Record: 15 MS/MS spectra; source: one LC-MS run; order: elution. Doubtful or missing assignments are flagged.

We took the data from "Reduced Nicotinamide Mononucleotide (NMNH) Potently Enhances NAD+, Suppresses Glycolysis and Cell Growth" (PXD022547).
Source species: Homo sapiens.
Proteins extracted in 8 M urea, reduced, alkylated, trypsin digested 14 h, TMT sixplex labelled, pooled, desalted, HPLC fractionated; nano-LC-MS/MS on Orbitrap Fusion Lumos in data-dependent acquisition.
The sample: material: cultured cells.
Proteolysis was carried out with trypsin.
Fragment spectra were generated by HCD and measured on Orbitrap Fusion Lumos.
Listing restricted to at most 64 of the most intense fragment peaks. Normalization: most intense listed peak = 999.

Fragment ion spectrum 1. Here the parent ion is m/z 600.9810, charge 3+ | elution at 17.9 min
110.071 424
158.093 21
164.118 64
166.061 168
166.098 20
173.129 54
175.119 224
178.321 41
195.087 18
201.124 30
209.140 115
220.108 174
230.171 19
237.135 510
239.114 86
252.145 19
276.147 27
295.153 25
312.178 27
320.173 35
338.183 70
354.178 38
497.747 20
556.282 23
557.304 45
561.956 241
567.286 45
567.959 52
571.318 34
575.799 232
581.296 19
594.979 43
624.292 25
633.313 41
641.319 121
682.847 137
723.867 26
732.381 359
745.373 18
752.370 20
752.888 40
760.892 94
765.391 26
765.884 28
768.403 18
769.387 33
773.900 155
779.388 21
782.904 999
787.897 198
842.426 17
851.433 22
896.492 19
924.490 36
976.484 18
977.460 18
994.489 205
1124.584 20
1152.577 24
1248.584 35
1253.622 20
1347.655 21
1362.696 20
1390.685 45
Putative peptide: VHTVVDRPQQPMTHR (prob. 0.99)
Protein: BAG family molecular chaperone regulator 3 (BAG3, O95817)
Interpreted peaks:
110.071 imm H
158.093 y1-NH3+
173.129 TV-CO internal
175.119 y1+
201.124 TV internal
209.140 a2+
237.135 b2+
239.114 HT internal
295.153 y2-NH3+
312.178 y2+
320.173 b3-H2O+
338.183 b3+
354.178 PQQ internal
497.747 y8++
567.286 y9-NH3++
567.959 y14+++
575.799 y9++
594.979 precursor-H2O+++
624.292 y5-NH3+
633.313 y10++
641.319 y5+
682.847 y11++
723.867 y12-NH3++
732.381 y12++
773.900 y13-H2O++
782.904 y13++
842.426 y14-H2O++
851.433 y14++
976.484 y8-H2O+
977.460 y8-NH3+
994.489 y8+
1248.584 y10-NH3+
1347.655 y11-NH3+

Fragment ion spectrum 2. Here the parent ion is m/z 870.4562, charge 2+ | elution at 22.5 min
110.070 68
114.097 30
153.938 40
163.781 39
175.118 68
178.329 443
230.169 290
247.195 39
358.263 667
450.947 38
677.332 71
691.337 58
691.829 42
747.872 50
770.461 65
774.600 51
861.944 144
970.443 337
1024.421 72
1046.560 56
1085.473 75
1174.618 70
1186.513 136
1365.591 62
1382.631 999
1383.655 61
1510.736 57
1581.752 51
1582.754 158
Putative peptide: [+229.1629]-KPVTDAENC[+57.0215]HLAR (prob. 0.90) / K[+229.1629]PVTDAENC[+57.0215]HLAR (prob. 0.05)
The site of the modification is ambiguous.
Protein: Serotransferrin (TF, Q29443)
Interpreted peaks for the first candidate:
110.070 imm H
175.118 y1+
230.169 whole tag
358.263 b1+
691.337 b10++
691.829 y12++
747.872 b11++
770.461 b5+
861.944 precursor-NH3++
970.443 y8+
1085.473 y9+
1186.513 y10+
1365.591 y12-NH3+
1382.631 y12+

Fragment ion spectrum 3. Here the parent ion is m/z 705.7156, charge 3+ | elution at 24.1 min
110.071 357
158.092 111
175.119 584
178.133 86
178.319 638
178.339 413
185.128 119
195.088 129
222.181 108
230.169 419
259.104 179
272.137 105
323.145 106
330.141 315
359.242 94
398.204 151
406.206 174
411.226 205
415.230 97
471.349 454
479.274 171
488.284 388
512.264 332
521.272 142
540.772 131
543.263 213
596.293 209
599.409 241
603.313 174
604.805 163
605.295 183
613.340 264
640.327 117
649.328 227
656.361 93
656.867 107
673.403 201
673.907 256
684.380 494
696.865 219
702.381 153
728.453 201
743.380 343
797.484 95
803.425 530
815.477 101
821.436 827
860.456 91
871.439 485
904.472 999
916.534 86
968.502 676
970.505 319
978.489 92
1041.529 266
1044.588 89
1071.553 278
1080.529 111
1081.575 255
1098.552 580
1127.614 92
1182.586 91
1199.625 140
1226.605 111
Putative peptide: K[+229.1629]LQESTQTVQSLHGSSR (prob. 0.90) / [+229.1629]-KLQESTQTVQSLHGSSR (prob. 0.05)
The site of the modification is ambiguous.
Protein: Serine/threonine-protein kinase MRCK beta (CDC42BPB, Q9Y5S2)
Interpreted peaks for the first candidate:
110.071 imm H
158.092 y1-NH3+
175.119 y1+
230.169 whole tag
272.137 y5++
406.206 y4+
471.349 b2+
543.263 y5+
599.409 b3+
728.453 b4+
743.380 y7+
797.484 b5-H2O+
815.477 b5+
871.439 y8+
916.534 b6+
970.505 y9+
1044.588 b7+
1071.553 y10+
1127.614 b8-H2O+
1182.586 y11-NH3+
1199.625 y11+

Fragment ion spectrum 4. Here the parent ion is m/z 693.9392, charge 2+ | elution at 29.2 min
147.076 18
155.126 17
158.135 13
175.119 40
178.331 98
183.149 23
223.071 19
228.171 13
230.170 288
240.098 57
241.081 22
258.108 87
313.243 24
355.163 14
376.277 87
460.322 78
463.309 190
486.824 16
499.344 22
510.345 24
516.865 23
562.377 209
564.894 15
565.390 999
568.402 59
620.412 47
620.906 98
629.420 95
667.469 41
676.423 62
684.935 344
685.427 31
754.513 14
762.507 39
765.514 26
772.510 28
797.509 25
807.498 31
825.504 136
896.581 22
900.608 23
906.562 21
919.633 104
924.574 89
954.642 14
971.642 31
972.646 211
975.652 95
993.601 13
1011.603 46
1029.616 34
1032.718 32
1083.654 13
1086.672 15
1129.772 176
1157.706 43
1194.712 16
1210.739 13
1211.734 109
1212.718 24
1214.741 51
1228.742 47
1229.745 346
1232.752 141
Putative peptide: EQPLK[+229.1629]VSK[+229.1629] (prob. 0.99)
Protein: Alpha-1-antiproteinase (SERPINA1, P34955)
Interpreted peaks:
230.170 whole tag
240.098 b2-H2O+
241.081 b2-NH3+
258.108 b2+
355.163 b3+
376.277 y1+
460.322 y4++
463.309 y2+
516.865 y5++
562.377 y3+
565.390 y6++
568.402 PLK[+229.1629] internal
620.412 y7-H2O++
620.906 y7-NH3++
629.420 y7++
667.469 PLK[+229.1629]V internal
684.935 precursor-H2O++
685.427 precursor-NH3++
797.509 a5+
807.498 b5-H2O+
825.504 b5+
896.581 a6+
906.562 b6-H2O+
919.633 y4+
924.574 b6+
993.601 b7-H2O+
1011.603 b7+
1032.718 y5+
1129.772 y6+

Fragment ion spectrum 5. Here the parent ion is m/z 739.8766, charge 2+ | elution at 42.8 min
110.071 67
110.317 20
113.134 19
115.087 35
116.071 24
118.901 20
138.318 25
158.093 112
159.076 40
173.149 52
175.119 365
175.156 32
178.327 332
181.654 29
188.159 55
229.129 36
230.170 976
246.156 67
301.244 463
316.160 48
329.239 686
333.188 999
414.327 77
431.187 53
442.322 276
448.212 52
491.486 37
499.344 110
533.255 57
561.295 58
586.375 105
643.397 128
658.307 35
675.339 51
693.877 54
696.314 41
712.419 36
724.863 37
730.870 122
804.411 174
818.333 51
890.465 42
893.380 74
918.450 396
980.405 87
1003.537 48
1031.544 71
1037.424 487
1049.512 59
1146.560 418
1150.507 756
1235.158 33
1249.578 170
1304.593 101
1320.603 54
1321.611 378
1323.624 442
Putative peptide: [+229.1629]-VIGSGC[+57.0215]N[+0.9840]LDSAR (prob. 0.65)
Interpreted peaks:
158.093 y1-NH3+
159.076 SA internal
175.119 y1+
229.129 y2-NH3+
230.170 whole tag
246.156 y2+
301.244 a1+
316.160 y3-NH3+
329.239 b1+
333.188 y3+
414.327 a2+
431.187 y4-NH3+
442.322 b2+
448.212 y4+
499.344 b3+
561.295 y5+
586.375 b4+
643.397 b5+
658.307 y6-H2O+
730.870 precursor-H2O++
818.333 y7-H2O+
890.465 a7+
893.380 y8+
918.450 b7+
980.405 y9+
1003.537 a8+
1031.544 b8+
1037.424 y10+
1146.560 b9+
1150.507 y11+

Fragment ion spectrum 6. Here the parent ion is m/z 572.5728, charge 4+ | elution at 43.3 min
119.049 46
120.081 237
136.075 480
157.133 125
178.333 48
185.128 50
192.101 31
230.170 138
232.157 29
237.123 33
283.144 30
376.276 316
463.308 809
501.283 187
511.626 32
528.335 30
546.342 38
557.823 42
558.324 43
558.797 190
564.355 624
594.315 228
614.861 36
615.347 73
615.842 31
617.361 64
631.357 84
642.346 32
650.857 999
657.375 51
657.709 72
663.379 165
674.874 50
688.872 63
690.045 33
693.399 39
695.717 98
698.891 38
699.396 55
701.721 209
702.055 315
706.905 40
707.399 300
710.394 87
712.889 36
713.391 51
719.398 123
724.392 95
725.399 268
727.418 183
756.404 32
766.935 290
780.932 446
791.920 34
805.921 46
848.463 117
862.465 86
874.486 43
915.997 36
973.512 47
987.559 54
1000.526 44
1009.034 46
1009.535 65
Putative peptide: IADGSVK[+229.1629]REDIFYTSK[+229.1629] (prob. 0.99)
Interpreted peaks:
120.081 imm F
136.075 imm Y
157.133 a2+
185.128 b2+
230.170 whole tag
232.157 y2++
376.276 y1+
463.308 y2+
546.342 y3-H2O+
564.355 y3+
642.346 b10-NH3++
650.857 b10++
663.379 y13+++
698.891 b11-NH3++
699.396 b11-NH3++ iso1
701.721 y14+++
702.055 y14+++ iso1
707.399 b11++
710.394 y4-NH3+
725.399 y15+++
727.418 y4+
780.932 b12++
862.465 b13++
874.486 y5+

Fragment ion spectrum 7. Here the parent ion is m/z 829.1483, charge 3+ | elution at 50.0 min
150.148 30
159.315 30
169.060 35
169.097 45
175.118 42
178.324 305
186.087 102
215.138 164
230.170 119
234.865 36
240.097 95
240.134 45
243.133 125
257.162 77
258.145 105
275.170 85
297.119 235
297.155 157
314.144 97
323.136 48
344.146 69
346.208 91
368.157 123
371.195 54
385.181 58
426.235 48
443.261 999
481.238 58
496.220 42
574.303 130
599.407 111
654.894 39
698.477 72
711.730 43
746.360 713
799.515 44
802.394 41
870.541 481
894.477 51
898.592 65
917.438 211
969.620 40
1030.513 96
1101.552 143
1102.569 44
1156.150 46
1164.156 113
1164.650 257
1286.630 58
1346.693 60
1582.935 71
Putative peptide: AGIK[+229.1629]VTVAGLAGK[+229.1629]DPVQC[+57.0215]SR (prob. 0.90)
Protein: Parkinson disease protein 7 (PARK7, Q99497)
Interpreted peaks:
175.118 y1+
230.170 whole tag
599.407 b4+
698.477 b5+
746.360 y6+
799.515 b6+
870.541 b14++
894.477 y15++
898.592 b7+
969.620 b8+
1156.150 b19++
1346.693 y10+

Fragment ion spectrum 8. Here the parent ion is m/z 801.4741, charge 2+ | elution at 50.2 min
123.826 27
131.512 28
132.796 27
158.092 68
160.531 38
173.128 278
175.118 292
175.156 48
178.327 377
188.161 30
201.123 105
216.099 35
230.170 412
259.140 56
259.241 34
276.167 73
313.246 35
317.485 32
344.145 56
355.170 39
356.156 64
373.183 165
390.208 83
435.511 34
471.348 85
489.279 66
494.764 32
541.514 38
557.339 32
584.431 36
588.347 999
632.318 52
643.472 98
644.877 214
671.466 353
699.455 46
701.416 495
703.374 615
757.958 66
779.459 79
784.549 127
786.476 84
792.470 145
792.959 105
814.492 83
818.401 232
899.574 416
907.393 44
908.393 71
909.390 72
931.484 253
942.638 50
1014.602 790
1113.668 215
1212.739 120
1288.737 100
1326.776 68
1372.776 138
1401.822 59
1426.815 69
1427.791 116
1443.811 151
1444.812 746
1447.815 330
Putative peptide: SILK[+229.1629]IDDVVNTR (prob. 0.99)
Protein: T-complex protein 1 subunit delta (CCT4, P50991)
Interpreted peaks:
158.092 y1-NH3+
173.128 a2+
175.118 y1+
201.123 b2+
216.099 NT internal
230.170 whole tag
259.140 y2-NH3+
276.167 y2+
344.145 IDD internal
373.183 y3-NH3+
390.208 y3+
471.348 LK[+229.1629] internal
489.279 y4+
557.339 b8++
584.431 ILK[+229.1629] internal
588.347 y5+
643.472 a4+
644.877 y9++
671.466 b4+
699.455 LK[+229.1629]ID internal
701.416 y10++
703.374 y6+
757.958 y11++
784.549 b5+
792.470 precursor-H2O++
792.959 precursor-NH3++
818.401 y7+
899.574 b6+
931.484 y8+
1014.602 b7+
1113.668 b8+
1212.739 b9+
1288.737 y9+
1326.776 b10+
1401.822 y10+

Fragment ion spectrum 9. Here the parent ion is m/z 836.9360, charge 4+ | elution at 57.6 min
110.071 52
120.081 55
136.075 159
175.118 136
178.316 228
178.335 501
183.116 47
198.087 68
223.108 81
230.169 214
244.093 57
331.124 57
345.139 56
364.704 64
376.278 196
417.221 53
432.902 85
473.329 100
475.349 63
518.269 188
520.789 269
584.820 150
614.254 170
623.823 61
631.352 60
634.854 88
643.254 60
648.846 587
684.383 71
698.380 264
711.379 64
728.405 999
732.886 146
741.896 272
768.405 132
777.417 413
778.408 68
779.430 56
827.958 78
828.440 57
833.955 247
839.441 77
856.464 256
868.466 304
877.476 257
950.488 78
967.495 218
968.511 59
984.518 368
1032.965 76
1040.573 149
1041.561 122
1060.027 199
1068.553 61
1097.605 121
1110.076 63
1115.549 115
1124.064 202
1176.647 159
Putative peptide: [+229.1629]-RQPNISDQQVSALSYSDQIQQPLTNQR via the M+1 peak (prob. 0.99)
Protein: Isoform 1 of Dual specificity tyrosine-phosphorylation-regulated kinase 1A (DYRK1A, Q13627-2)
Interpreted peaks:
136.075 imm Y
175.118 y1+
230.169 whole tag
244.093 DQ internal
331.124 SDQ internal
364.704 y6++
417.221 y3+
518.269 y4+
520.789 b7++
584.820 b8++
631.352 y5+
648.846 b9++
698.380 b10++
711.379 y6-NH3+
728.405 y6+
732.886 b11-H2O++
741.896 b11++
768.405 b12-H2O++
777.417 b12++
833.955 b13++
839.441 y7-NH3+
856.464 y7+
868.466 b14-H2O++
877.476 b14++
950.488 b15-NH3++
967.495 y8-NH3+
984.518 y8+
1040.573 b7+
1060.027 b17++
1097.605 y9+
1115.549 b18-NH3++
1124.064 b18++

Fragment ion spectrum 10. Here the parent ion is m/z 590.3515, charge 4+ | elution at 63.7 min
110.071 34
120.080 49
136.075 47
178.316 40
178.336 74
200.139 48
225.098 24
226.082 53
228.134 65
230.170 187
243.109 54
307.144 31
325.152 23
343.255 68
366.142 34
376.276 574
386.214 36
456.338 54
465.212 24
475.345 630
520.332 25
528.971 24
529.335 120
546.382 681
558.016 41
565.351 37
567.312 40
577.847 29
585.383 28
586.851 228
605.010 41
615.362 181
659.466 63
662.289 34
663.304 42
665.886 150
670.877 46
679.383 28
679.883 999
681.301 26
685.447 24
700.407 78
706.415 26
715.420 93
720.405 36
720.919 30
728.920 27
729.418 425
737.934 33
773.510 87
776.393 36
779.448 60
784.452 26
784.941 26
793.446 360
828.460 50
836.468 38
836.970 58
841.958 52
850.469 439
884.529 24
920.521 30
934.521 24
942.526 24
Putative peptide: [+229.1629]-LLEDK[+229.1629]N[+0.9840]GEVQNLAVK[+229.1629] (prob. 0.99)
Interpreted peaks:
200.139 VQ-CO internal
228.134 VQ internal
230.170 whole tag
243.109 QN internal
343.255 b1+
376.276 y1+
456.338 b2+
475.345 y2+
520.332 b5-H2O++
529.335 b5++
546.382 y3+
577.847 b6-H2O++
585.383 b3+
586.851 b6++
615.362 b7++
659.466 y4+
670.877 b8-H2O++
679.883 b8++
700.407 b4+
715.420 LEDK[+229.1629] internal
720.405 b9-H2O++
729.418 b9++
773.510 y5+
784.941 b10-NH3++
793.446 b10++
841.958 b11-NH3++
850.469 b11++
942.526 b13++

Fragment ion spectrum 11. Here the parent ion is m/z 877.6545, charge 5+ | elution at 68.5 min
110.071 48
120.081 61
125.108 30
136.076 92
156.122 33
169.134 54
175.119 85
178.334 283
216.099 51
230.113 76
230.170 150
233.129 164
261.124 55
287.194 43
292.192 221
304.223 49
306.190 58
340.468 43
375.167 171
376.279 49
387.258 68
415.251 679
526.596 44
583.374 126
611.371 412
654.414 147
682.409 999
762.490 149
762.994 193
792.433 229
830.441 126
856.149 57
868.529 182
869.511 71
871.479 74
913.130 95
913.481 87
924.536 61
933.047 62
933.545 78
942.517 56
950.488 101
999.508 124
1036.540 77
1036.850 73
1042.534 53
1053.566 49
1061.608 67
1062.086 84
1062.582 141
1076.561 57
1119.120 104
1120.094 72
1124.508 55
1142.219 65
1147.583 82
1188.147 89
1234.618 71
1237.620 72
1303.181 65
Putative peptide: [+229.1629]-GQPVAPYNTTQFLMDDHDQEEPDLK[+229.1629]TGLYSK[+229.1629]R via the M+3 peak (prob. 0.90)
Protein: Protein HEXIM1 (HEXIM1, O94992)
Interpreted peaks:
110.071 imm H
120.081 imm F
136.076 imm Y
175.119 y1+
216.099 NT internal
230.113 TQ internal
230.170 whole tag
233.129 PY-CO internal
261.124 PY internal
287.194 b1+
375.167 PYN internal
387.258 a2+
415.251 b2+
583.374 a4+
611.371 b4+
654.414 a5+
682.409 b5+
762.490 y9++
762.994 y9++ iso1
830.441 y17+++
868.529 y11++
924.536 y12-NH3++
933.047 y12++
933.545 y12++ iso1
942.517 b7+
1061.608 y14++
1119.120 y15++

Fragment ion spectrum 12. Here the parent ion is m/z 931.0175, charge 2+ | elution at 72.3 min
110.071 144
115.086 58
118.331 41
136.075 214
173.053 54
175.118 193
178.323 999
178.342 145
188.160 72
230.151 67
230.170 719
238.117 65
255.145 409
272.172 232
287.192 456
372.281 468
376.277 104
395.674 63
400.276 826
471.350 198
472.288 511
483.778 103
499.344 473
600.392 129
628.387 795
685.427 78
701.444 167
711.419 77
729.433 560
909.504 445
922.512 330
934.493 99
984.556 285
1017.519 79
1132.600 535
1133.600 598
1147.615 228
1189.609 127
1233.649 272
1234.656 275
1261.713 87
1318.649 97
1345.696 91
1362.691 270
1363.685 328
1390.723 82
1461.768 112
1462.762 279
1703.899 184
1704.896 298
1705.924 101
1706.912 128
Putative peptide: [+229.1629]-GLVETPTGYIESLPR (prob. 0.99)
Protein: Nucleosome assembly protein 1-like 1 (NAP1L1, P55209)
Interpreted peaks:
136.075 imm Y
175.118 y1+
230.170 whole tag
255.145 y2-NH3+
272.172 y2+
287.192 b1+
372.281 a2+
400.276 b2+
471.350 a3+
472.288 y4+
499.344 b3+
600.392 a4+
628.387 b4+
701.444 a5+
711.419 b5-H2O+
729.433 b5+
922.512 precursor-NH3++
934.493 y8+
984.556 b8+
1132.600 y10+
1133.600 y10+ iso1
1147.615 b9+
1233.649 y11+
1234.656 y11+ iso1
1362.691 y12+
1363.685 y12+ iso1
1461.768 y13+

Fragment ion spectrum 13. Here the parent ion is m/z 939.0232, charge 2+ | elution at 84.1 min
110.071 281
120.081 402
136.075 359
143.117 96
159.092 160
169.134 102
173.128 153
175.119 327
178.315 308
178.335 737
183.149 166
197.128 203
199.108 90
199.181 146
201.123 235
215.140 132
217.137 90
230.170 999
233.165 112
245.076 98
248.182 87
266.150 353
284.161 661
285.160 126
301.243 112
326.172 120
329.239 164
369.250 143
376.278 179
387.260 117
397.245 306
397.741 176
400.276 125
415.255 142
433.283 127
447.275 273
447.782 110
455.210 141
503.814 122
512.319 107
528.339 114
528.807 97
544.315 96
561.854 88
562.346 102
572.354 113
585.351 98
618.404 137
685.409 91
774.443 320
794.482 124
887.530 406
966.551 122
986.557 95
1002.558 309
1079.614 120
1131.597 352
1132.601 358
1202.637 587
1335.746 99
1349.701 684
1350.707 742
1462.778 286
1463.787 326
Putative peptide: LTSIIFAEDITTGQVLR (prob. 0.99)
Protein: Nuclear pore membrane glycoprotein 210 (NUP210, Q8TEM1)
Interpreted peaks:
120.081 imm F
175.119 y1+
197.128 b2-H2O+
215.140 b2+
284.161 b3-H2O+
387.260 a4+
397.245 b4-H2O+
415.255 b4+
528.339 b5+
572.354 y5+
774.443 y7+
887.530 y8+
1002.558 y9+
1131.597 y10+
1132.601 y10+ iso1
1202.637 y11+
1349.701 y12+
1350.707 y12+ iso1
1462.778 y13+
1463.787 y13+ iso1

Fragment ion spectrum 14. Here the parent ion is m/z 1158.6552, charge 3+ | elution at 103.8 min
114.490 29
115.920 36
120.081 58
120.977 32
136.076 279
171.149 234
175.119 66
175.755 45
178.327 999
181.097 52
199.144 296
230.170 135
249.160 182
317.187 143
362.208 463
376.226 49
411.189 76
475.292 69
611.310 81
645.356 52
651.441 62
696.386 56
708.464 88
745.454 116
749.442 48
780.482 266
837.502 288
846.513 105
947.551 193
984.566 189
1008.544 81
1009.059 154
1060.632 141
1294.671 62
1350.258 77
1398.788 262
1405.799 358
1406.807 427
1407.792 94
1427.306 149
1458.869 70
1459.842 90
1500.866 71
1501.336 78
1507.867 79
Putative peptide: VVYIFGPPVK[+229.1629]EPPTDVTPTFLTTGVLSTLR (prob. 0.90)
Protein: GMP synthase [glutamine-hydrolyzing] (GMPS, P49915)
Interpreted peaks:
120.081 imm F
136.076 imm Y
171.149 a2+
175.119 y1+
199.144 b2+
230.170 whole tag
362.208 b3+
376.226 VYI internal
411.189 PPTD internal
475.292 b4+
651.441 PPVK[+229.1629] internal
745.454 y7+
780.482 PPVK[+229.1629]E internal
846.513 y8+
947.551 y9+
984.566 b16++
1008.544 y19++
1060.632 y10+
1405.799 y13+
1406.807 y13+ iso1
1458.869 b11+

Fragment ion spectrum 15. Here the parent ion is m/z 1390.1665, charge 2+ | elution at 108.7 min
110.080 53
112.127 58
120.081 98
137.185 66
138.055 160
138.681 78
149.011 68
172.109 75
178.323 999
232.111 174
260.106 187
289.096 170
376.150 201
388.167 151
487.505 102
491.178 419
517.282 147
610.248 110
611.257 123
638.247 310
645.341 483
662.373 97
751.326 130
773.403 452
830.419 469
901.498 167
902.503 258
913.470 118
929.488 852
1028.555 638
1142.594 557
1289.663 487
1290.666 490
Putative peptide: [+229.1629]-DTAQQGVVNFPYDDFIQC[+57.0215]VM[+15.9949]SV via the M+1 peak (prob. 0.90)
Protein: Sorcin (SRI, P30626)
Interpreted peaks:
120.081 imm F
232.111 C[+57.0215]V-CO internal
260.106 C[+57.0215]V internal
289.096 QC[+57.0215] internal
376.150 PYD internal
388.167 QC[+57.0215]V internal
491.178 PYDD internal
517.282 b3+
611.257 y5+
638.247 PYDDF internal
645.341 b4+
751.326 PYDDFI internal
773.403 b5+
830.419 b6+
901.498 a7+
902.503 a7+ iso1
929.488 b7+
1028.555 b8+
1142.594 b9+
1289.663 b10+
1290.666 b10+ iso1